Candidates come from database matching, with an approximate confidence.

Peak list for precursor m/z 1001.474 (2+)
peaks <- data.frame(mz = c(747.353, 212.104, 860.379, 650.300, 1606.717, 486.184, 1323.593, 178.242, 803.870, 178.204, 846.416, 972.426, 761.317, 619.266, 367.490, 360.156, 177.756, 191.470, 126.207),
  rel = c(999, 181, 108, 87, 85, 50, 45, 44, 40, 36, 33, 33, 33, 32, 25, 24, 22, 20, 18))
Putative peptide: ALPNPGESDFQVPPGMSMK
Conf.: probable
Next best: none
Formula: C87H136N22O28S2
Matched intensity: 79%
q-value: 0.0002
Protein match: Proteasome-associated protein ECM29 homolog (LOC113495072, A0A7E5VME0)
Protein's organism: Trichoplusia ni
Observed mass: 2000.933 Da
Fragment assignments: 212.104 = internal-PN | 486.184 = internal-PGESD | 650.300 = y6 | 747.353 = y7 | 803.870 = y15++ | 846.416 = y8 | 1323.593 = y12 | 1606.717 = y15

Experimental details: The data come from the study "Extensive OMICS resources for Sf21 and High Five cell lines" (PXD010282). The study covers Spodoptera frugiperda and Trichoplusia ni. Sample conditions: strain: High Five; material: cells; extract: tryptic peptides, high pH reversed-phase prefractionated; method: MaxQuant Andromeda peak list, HCD FTMS. Protease: trypsin. Multiply charged fragments may be listed at their singly charged m/z, since the data were charge-deconvoluted.